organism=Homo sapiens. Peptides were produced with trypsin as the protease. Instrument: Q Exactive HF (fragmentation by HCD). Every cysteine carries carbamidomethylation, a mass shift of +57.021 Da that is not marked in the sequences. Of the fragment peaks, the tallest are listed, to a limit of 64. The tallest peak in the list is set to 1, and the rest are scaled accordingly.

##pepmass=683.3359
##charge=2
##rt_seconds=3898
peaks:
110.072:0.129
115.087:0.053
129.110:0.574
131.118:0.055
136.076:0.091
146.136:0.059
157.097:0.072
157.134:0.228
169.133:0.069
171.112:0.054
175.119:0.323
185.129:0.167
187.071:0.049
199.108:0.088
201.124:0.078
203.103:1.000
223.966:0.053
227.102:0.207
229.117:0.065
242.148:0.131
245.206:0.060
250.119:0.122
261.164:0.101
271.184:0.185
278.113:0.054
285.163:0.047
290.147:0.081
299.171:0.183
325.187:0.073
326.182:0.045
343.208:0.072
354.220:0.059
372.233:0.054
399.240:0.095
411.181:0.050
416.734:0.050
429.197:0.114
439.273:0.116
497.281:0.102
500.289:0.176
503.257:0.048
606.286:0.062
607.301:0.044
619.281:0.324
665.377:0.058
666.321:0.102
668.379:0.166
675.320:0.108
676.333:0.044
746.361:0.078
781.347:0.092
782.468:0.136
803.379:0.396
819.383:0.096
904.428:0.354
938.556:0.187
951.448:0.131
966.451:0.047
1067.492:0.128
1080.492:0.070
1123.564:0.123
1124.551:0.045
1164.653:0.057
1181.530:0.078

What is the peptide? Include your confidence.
{"AINYTGASMNPAR": 0.99}

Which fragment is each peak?
136.076 -> imm(Y) | 157.134 -> a2 | 175.119 -> y1 | 185.129 -> b2 | 299.171 -> b3 | 326.182 -> y3-NH3 | 343.208 -> y3 | 675.320 -> y6 | 746.361 -> y7 | 803.379 -> y8 | 904.428 -> y9 | 1067.492 -> y10 | 1181.530 -> y11